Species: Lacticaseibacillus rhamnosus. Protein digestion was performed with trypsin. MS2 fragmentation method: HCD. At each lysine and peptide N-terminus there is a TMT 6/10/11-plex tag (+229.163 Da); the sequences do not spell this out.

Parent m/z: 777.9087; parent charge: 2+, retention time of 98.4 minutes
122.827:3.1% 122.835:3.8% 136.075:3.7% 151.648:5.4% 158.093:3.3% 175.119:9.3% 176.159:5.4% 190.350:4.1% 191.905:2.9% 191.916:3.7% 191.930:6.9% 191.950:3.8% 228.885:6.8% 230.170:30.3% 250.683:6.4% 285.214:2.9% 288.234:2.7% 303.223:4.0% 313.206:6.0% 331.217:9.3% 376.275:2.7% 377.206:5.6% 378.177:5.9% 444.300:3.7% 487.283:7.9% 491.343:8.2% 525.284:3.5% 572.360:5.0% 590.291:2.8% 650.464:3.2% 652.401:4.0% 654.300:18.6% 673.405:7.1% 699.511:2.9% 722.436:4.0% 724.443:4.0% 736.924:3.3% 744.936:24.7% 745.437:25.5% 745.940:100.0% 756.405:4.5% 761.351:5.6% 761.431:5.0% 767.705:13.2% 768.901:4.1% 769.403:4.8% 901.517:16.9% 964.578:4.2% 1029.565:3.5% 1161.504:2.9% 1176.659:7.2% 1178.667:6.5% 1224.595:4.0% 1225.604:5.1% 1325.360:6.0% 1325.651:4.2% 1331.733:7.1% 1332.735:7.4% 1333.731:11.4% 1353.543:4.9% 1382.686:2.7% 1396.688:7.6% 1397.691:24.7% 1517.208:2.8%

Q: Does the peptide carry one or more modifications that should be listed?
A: No modification to report.

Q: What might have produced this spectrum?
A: TLQTLDQMGYR
Assignment confidence: very high
Alternative assignments: none close

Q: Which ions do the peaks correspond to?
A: 230.170 whole tag, 654.300 y5, 901.517 b6, 331.217 b1, 175.119 y1, 673.405 b4, 378.177 y3-NH3, 1225.604 y10 13C, 572.360 b3, 769.403 prec-H2O++ 13C, 768.901 prec-H2O++, 1224.595 y10, 303.223 a1, 444.300 b2, 136.075 Imm-Y, 1029.565 b7, 158.093 y1-NH3